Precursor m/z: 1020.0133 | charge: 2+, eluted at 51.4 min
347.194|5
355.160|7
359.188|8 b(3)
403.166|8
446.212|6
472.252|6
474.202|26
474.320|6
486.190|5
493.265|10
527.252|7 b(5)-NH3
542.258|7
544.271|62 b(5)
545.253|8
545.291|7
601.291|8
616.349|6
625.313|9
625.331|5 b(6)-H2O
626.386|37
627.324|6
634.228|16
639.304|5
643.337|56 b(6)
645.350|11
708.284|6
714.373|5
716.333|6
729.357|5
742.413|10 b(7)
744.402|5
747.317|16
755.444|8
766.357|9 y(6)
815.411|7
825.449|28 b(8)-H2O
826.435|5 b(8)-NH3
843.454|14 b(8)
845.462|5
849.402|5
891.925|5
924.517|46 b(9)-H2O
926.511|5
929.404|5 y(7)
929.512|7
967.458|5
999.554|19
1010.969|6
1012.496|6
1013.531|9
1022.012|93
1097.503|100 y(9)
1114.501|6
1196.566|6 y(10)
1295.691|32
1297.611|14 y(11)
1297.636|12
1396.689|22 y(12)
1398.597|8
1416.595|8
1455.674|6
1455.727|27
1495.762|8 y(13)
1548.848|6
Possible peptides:
1. (+57.02)-TVTNAVVTVPAYFNDSQR (35%)
2. something else (65%)
Precursor neutral mass: 2038.012 Da

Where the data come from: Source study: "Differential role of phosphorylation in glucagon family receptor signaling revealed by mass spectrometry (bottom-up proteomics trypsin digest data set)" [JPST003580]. The sample was sourced from Homo sapiens. Conditions of this sample: strain: FreeStyle 293-F; material: cells; treatment: glucagon (1-29); dose: 1 µM; time: 10 min. The digesting enzyme was trypsin.